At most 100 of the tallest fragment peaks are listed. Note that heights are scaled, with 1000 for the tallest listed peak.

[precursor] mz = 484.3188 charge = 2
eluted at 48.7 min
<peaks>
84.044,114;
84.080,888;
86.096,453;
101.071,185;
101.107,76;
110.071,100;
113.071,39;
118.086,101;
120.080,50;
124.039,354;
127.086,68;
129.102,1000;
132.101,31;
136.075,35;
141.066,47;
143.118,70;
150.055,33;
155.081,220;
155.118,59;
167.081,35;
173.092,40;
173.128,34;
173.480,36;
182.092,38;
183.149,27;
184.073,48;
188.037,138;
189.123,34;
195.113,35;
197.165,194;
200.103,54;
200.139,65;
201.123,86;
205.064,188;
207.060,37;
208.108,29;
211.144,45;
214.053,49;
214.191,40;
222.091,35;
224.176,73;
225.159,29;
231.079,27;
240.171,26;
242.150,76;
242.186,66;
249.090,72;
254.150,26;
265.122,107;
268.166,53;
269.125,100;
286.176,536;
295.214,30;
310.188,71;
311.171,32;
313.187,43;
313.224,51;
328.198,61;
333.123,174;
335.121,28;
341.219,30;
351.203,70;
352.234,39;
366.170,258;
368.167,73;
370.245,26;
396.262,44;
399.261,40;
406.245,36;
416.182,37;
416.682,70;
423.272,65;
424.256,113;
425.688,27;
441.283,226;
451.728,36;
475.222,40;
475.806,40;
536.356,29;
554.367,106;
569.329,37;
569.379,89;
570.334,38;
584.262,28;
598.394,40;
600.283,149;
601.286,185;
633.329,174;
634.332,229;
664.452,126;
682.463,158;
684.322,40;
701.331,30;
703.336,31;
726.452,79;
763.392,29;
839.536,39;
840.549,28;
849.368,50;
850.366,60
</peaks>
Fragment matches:
132.101,y1 +I
189.123,y2 +G
286.176,y3 +P
399.261,y4 +L
598.394,y6 +AK
726.452,y7 +Q
839.536,y8 +I
242.186,b2 +KI
370.245,b3 +Q
441.283,b4 +A
569.379,b5 +K
682.463,b6 +L
268.166,y3-H2O
224.176,b2-H2O
225.159,b2-NH3
352.234,b3-H2O
423.272,b4-H2O
424.256,b4-NH3
664.452,b6-H2O
101.107,a1
214.191,a2
475.806,precursor-NH3++
313.187,int IQA
313.224,int AKL
328.198,int QAK
396.262,int KLPG
84.044,imm Q-NH3
84.080,imm K-NH3
86.096,imm L/I
101.071,imm Q
Peptide candidates:
1. KIQAKLPGI, favoured
2. KIQAKIPGL, outside chance
These differ only by I and L, which have the same mass.

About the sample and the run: The sample was prepared from Homo sapiens. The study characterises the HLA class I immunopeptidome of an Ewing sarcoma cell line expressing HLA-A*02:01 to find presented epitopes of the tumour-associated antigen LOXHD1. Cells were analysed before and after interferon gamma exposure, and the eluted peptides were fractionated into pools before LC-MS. Sample conditions: run type: fraction series; strain: SK-N-MC expressing HLA-A*02:01; material: cells; health: Ewing sarcoma; treatment: interferon gamma; dose: 100 IU/mL; time: 24 h; extract: HLA class I peptides (bb7.2 immunoprecipitation); fraction: 10. Digestion enzyme: none used. Recorded with HCD fragmentation (instrument: Orbitrap Fusion).